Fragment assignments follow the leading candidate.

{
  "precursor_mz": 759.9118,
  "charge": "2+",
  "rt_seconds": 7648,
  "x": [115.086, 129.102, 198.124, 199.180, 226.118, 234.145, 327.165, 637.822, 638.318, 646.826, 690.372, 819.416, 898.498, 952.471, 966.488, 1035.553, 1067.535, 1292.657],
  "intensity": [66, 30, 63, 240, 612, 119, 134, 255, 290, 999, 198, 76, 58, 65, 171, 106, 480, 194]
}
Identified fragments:
* 234.145 = y2 +SK
* 690.372 = y7
* 819.416 = y8 +E
* 966.488 = y9 +F
* 1067.535 = y10 +T
* 1292.657 = y12 +PQ
* 646.826 = y12^2
* 129.102 = y1-H2O
* 637.822 = y12-H2O^2
* 638.318 = y12-NH3^2
* 199.180 = a2
* 198.124 = PQ-CO internal
* 226.118 = PQ internal
* 327.165 = PQT internal
Proposed peptides:
* LLPQTFEGGTLQSK | 0.45
* LLPQTFEGGTIQSK | 0.45
The sequence fits with Ile and with Leu.
Measured neutral mass: 1517.809 Da

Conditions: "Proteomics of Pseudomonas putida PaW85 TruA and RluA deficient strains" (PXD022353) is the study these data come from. The material is from Pseudomonas putida KT2440. Conditions of this sample: strain: PaW85 (KT2440 isogenic); material: whole cells; genotype: truA deletion; medium: M9 glucose + casamino acids; time: mid-log phase. The enzyme used for digestion was trypsin. Acquisition was done on LTQ Orbitrap XL.